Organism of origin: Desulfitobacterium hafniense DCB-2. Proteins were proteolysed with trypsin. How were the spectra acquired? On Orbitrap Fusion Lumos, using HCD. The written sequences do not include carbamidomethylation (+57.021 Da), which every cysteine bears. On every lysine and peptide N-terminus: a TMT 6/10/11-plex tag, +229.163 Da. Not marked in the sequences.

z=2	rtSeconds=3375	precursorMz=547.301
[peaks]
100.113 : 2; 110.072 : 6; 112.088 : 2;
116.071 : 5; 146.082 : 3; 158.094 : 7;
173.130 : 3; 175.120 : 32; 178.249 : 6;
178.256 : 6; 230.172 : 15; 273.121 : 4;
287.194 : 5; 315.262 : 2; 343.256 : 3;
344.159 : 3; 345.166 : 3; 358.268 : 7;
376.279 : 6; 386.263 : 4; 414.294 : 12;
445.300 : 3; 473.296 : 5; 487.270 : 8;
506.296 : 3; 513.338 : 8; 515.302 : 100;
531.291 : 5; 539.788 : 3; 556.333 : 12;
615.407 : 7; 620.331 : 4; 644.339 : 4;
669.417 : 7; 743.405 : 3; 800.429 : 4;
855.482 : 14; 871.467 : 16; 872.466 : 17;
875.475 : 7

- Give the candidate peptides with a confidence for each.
  GVSM(+15.99)IADR
Reliability: firm, 99%

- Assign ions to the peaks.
  175.12 [y1 +R], 287.19 [b1 +G], 386.26 [b2 +V], 473.30 [b3 +S], 620.33 [b4 +M(+15.99)], 158.09 [y1-NH3], 273.12 [y2-NH3], 344.16 [y3-NH3], 644.34 [y6-CH4SO], 743.41 [y7-CH4SO], 556.33 [b4-CH4SO], 669.42 [b5-CH4SO], 855.48 [b7-CH4SO], 358.27 [a2], 445.30 [a3], 515.30 [parent-CH4SO²⁺], 112.09 [R-NH3 immonium], 230.17 [intact tag]